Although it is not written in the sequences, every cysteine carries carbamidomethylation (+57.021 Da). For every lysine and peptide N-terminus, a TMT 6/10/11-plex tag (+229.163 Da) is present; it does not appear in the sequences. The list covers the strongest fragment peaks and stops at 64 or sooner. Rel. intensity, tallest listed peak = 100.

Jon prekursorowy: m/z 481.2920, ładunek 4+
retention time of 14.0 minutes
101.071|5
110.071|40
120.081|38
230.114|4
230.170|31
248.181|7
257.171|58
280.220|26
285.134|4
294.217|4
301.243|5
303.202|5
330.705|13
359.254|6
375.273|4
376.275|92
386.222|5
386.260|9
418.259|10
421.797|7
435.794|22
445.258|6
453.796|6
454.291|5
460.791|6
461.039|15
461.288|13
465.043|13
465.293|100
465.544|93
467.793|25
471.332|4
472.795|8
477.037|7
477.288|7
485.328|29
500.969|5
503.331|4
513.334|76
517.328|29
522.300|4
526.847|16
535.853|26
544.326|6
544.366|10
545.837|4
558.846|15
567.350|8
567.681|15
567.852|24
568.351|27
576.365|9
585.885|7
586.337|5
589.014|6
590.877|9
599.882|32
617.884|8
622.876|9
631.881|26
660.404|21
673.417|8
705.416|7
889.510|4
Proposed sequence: KM[+15.9949]TVVTQFHK
Assignment confidence: near certain
Modified residues: oxidation on M2
Molecular formula: C79[13C]12H151N18[15N]3O21S
Precursor error: -2.0 ppm
Matched intensity: 69%
Bond coverage: 8 of 9
Protein's organism: Chaetomium thermophilum
Observed mass: 1921.139 Da
Order not fixed by the main ion series: M2-T3
What each peak is:
101.07  imm. Q
110.07  imm. H
120.08  imm. F
230.11  TQ internal
230.17  whole tag
257.17  y2²⁺
285.13  FH internal
294.22  b1²⁺
330.71  y3²⁺
376.28  y1
386.22  y4-NH3²⁺
418.26  b3²⁺
445.26  y5²⁺
465.29  precursor-CH4SO⁴⁺
465.54  precursor-CH4SO⁴⁺ 13C
467.79  b4²⁺
477.04  precursor-NH3⁴⁺
477.29  precursor-NH3⁴⁺ 13C
513.33  y2
517.33  b5²⁺
544.33  y7²⁺
558.85  b6-H2O²⁺
567.85  b6²⁺
568.35  b6²⁺ 13C
586.34  y8-NH3²⁺
622.88  b7-H2O²⁺
631.88  b7²⁺
660.40  y3
705.42  b8²⁺
889.51  y5

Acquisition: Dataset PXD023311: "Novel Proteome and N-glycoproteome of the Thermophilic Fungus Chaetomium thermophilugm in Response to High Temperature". The analysed material came from Thermochaetoides thermophila. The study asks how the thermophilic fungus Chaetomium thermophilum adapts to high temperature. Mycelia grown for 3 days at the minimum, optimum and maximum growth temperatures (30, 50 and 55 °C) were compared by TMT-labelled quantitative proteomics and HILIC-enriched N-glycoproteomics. Experimental condition: strain: CGMCC 3.17990; material: mycelium; medium: CCM medium; time: 3 days growth; temperature: 30, 50 and 55 °C mixed in one TMT set; fraction: 13. Proteolysis: trypsin. Fragmentation: HCD; instrument: Q Exactive Plus.